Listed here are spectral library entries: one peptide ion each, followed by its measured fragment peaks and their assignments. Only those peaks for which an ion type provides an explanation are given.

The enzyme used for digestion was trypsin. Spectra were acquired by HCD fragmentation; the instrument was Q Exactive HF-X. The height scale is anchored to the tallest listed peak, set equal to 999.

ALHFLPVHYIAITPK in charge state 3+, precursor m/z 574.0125
110.073  999 [imm. H]
120.083  95 [imm. F]
129.104  227 [y1-18]
130.088  109 [y1-17]
136.078  143 [imm. Y]
147.115  233 [y1]
157.136  147 [a2]
183.152  779 [LP-28 internal]
185.131  59 [b2]
211.147  201 [LP internal]
215.142  45 [IT internal]
226.158  102 [y2-18]
233.168  94 [FL-28 internal]
244.169  456 [y2]
251.154  57 [LH internal]
257.143  45 [HF-28 internal]
261.163  55 [FL internal]
285.139  95 [HF internal]
301.133  89 [HY internal]
304.181  81 [b3-18]
322.192  241 [b3]
345.218  104 [y3]
348.199  47 [YIA internal]
398.226  66 [LHF internal]
458.267  140 [b8(2+)]
469.262  87 [b4]
471.781  135 [y8(2+)]
512.637  156 [y13(3+)]
529.342  89 [y5]
539.803  225 [b9(2+)]
569.842  128 [y10(2+)]
582.349  163 [b5]
596.351  67 [b10(2+)]
626.388  40 [y11(2+)]
631.864  100 [b11(2+)]
642.427  130 [y6]
681.385  42 [PVHYIA internal]
699.922  34 [y12(2+)]
700.422  37 [y12(2+) isotope]
778.476  123 [b7]
805.494  185 [y7]
942.549  49 [y8]
1138.675  58 [y10]
Reliability: very strong